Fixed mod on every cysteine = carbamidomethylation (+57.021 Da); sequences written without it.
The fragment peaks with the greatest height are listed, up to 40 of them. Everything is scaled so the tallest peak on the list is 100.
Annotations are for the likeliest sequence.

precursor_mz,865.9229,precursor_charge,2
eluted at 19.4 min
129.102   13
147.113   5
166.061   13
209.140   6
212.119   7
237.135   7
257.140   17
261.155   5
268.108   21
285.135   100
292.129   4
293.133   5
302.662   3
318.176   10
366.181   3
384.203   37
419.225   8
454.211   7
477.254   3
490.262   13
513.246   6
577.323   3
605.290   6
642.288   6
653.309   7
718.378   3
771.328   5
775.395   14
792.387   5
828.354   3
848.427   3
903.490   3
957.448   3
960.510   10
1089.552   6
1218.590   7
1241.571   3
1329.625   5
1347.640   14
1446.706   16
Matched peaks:
  147.113 y1
  261.155 y2
  318.176 y3
  419.225 y4
  490.262 y5
  605.290 y6
  718.378 y7
  775.395 y8
  903.490 y9
  960.510 y10
  1089.552 y11
  1218.590 y12
  1347.640 y13
  1446.706 y14
  792.387 y15++
  285.135 b2
  384.203 b3
  513.246 b4
  642.288 b5
  771.328 b6
  828.354 b7
  1241.571 b11
  129.102 y1-H2O
  1329.625 y13-H2O
  257.140 a2
  209.140 int HV-CO
  237.135 int HV
Best candidate: FHVEEEGKGLDATGNK - high, 99%
Mods: none
Cleavages seen: 15 of 15
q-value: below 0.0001
Precursor neutral mass: 1729.831 Da
Residues whose order the peaks leave open: none

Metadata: Derived from Echinococcus multilocularis. The study characterises the proteome of in vitro grown Echinococcus multilocularis metacestodes, comparing vesicle tissue, vesicle fluid and conditioned culture medium, plus vesicle fluid from infected mice, and uses targeted proteomics to follow uptake of HA-tagged antigen B subunits. Conditions of this sample: material: metacestode vesicle tissue; method: nanoLC C18, Q Exactive, data-dependent label-free. Digestion of the proteins employed trypsin. The method of fragmentation was HCD.